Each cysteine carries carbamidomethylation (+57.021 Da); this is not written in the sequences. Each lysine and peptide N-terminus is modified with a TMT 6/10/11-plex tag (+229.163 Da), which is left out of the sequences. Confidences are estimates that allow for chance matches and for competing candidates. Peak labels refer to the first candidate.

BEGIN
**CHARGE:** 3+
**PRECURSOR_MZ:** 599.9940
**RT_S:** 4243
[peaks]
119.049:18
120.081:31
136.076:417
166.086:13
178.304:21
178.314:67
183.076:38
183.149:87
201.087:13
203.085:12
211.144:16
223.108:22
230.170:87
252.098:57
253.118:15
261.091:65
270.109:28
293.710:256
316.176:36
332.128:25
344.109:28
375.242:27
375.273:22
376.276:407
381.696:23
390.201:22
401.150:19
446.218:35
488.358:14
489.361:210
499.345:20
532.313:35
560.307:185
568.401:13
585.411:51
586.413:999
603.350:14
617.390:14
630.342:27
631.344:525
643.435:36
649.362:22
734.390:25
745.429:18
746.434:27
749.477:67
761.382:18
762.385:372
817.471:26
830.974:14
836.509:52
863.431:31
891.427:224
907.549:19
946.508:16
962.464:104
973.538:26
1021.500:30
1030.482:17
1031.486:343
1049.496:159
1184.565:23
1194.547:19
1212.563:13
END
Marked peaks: 586.41 y3, 631.34 b4, 136.08 imm. Y, 376.28 y1, 762.39 b5, 1031.49 b8-H2O, 293.71 y3^2, 891.43 b6, 489.36 y2, 560.31 b3, 1049.50 b8, 962.46 b7, 183.15 internal PI-CO, 230.17 tag ion, 749.48 y4, 261.09 internal ME, 836.51 y5, 183.08 internal EA-H2O, 532.31 a3, 863.43 a6, 1021.50 a8, 375.24 y4^2, 734.39 a5, 332.13 internal AME, 1184.57 a9, 390.20 b1, 1194.55 b9-H2O, 907.55 y6, 211.14 internal PI, 603.35 a4, 568.40 y3-H2O, 1212.56 b9, 201.09 internal EA, 203.09 internal AM
Putative peptide: CGIAMEASYPIK
Match probability: 65%
Next best: CGIAMEASYPLK (confidence 35%)
Neutral mass: 1796.960 Da

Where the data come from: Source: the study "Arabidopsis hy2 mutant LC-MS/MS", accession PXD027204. The sample originates from Arabidopsis thaliana. Recorded for this sample: strain: Col-4; material: seedlings; genotype: wild type; medium: half-strength Murashige and Skoog, 1% sucrose, agar; fraction: 5. The digest was prepared with trypsin. MS2 spectra: HCD, acquired on Orbitrap Fusion Lumos.